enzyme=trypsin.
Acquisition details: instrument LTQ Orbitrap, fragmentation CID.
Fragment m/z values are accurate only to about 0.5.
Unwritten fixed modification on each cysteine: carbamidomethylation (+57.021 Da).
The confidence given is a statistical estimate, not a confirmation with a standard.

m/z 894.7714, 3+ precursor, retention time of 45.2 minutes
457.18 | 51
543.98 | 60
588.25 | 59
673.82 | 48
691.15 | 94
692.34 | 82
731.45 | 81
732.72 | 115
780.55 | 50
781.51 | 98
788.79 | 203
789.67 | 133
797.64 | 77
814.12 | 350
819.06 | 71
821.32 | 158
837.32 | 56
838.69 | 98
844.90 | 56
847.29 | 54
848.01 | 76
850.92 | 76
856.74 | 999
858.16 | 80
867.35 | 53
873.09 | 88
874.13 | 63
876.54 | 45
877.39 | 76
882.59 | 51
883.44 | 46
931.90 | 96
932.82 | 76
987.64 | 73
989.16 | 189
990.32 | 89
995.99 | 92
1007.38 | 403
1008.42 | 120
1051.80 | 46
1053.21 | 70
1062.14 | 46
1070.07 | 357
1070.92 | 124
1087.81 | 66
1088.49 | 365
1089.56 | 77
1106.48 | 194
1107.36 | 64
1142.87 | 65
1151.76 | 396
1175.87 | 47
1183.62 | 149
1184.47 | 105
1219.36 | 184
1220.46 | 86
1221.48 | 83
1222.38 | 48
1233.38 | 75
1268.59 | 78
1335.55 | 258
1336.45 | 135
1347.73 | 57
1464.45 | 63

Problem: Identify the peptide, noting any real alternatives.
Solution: DGAHYFQGIVMKNDVGEELFDVAK
Confidence: confident, 99%
Lower-ranked matches: none

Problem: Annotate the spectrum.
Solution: y6 692.34 | y7 821.32 | y9 1007.38 | y10 1106.48 | y11 1221.48 | y12 1335.55 | y13²⁺ 732.72 | y15²⁺ 847.29 | y19²⁺ 1070.07 | y20²⁺ 1151.76 | y21³⁺ 814.12 | y23³⁺ 856.74 | b5 543.98 | b6 691.15 | b10 1088.49 | b11 1219.36 | b13²⁺ 731.45 | b18²⁺ 995.99 | b21²⁺ 1183.62 | b23²⁺ 1268.59 | b14²⁺ or y14-H2O²⁺ 788.79 | y9 13C 1008.42 | b10 13C 1089.56 | y10 13C 1107.36 | b11 13C 1220.46 | y11 13C 1222.38 | y12 13C 1336.45

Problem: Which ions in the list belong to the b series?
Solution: b5, b6, b10, b11, b13, b18, b21 and b23.

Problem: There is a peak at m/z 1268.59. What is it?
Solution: The identity of the m/z 1268.59 peak is b23²⁺: the first 23 residues (DGAHYFQGIVMKNDVGEELFDVA), charge 2+.

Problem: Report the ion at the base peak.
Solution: The peak at m/z 856.74 is assigned to y23³⁺, which represents the last 23 residues (GAHYFQGIVMKNDVGEELFDVAK), charge 3+.

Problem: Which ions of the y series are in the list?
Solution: y6, y7, y9, y10, y11, y12, y13, y15, y19, y20, y21 and y23.